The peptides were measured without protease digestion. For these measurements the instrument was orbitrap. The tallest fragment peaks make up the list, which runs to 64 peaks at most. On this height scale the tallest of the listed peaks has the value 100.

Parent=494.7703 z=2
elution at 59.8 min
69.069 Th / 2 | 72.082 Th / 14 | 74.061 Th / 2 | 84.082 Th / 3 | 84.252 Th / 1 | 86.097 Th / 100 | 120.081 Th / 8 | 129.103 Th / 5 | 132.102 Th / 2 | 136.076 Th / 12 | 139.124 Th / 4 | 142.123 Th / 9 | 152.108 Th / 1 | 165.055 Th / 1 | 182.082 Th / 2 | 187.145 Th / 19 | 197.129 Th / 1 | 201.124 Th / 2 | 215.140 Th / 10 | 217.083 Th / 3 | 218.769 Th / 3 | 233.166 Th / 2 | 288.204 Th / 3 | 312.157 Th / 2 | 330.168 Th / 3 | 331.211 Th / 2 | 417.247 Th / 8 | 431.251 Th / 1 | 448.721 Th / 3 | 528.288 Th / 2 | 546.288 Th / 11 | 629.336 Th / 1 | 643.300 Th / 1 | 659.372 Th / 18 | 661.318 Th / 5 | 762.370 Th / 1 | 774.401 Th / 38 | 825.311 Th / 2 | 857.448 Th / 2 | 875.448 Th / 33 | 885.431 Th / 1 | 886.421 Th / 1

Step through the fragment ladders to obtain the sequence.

Precursor at m/z 494.7703 and 2+, hence neutral mass 987.526 Da.

y ions: C-terminus first, starting mass water plus a proton (19.018):
y1 132.102: +113.084 = L/I
y2 288.204: +156.102 = R
y3 417.247: +129.043 = E
y4 546.288: +129.041 = E
y5 659.372: +113.084 = L/I
y6 774.401: +115.029 = D
y7 875.448: +101.047 = T
Delta (MH+ - last y): 113.09 = L/I

Reading the b ions from the N-terminus, with a proton (1.007) as the start:
b2 215.140: +214.133 = maybe L/I + T; order not shown
b3 330.168: +115.028 = D

This spectrum was matched to ITDLEERL, which has a computed mass of 987.524 Da. These steps cannot tell L from I.

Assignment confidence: 0.99
Peaks accounted for: 132.102 -> y(1) | 288.204 -> y(2) | 417.247 -> y(3) | 546.288 -> y(4) | 659.372 -> y(5) | 774.401 -> y(6) | 875.448 -> y(7) | 215.140 -> b(2) | 330.168 -> b(3) | 197.129 -> b(2)-18 | 312.157 -> b(3)-18 | 187.145 -> a(2) | 217.083 -> internal TD | 74.061 -> immonium T | 86.097 -> immonium L/I